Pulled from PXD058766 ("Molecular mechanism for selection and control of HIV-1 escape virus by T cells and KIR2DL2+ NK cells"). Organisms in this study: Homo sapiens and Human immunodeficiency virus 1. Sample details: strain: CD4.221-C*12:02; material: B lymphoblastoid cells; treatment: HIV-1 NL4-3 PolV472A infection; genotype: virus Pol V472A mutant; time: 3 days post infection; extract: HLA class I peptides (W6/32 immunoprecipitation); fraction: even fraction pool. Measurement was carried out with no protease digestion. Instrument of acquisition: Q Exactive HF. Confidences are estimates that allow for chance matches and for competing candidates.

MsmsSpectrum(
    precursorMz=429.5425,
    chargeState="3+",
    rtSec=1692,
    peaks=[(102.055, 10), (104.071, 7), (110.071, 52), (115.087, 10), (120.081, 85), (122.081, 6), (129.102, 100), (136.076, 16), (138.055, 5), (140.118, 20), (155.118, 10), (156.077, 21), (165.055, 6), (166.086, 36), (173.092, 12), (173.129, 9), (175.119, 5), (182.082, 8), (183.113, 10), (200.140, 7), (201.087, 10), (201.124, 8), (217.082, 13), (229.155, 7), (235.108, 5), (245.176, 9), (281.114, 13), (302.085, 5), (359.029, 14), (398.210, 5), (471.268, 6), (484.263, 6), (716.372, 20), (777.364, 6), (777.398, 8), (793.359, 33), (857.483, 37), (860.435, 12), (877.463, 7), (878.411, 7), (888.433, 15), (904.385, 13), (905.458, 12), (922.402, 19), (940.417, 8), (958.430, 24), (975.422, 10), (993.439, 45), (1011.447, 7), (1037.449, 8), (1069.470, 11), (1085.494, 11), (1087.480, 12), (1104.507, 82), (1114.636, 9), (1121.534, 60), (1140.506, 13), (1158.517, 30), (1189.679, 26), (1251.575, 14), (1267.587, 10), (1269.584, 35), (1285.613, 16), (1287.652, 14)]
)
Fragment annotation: 166.086 [y1 +F], 281.114 [y2 +D], 958.430 [y8], 1087.480 [y9 +E], 1158.517 [y10 +A], 200.140 [b2 +KA], 905.458 [b8], 1121.534 [b10 +TD], 1069.470 [y9-18], 1140.506 [y10-18], 183.113 [b2-17], 888.433 [b8-17], 1104.507 [b10-17], 877.463 [a8], 173.092 [internal AE-28], 201.087 [internal AE], 217.082 [internal TD], 102.055 [immonium E], 110.071 [immonium H], 120.081 [immonium F]
Ranking:
#1 KAEGPERHTDF: high
Precursor mass error: +0.4 ppm; Share of listed intensity explained: 44%; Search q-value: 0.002; Organism: Homo sapiens; Residues whose order the peaks leave open: G4-H8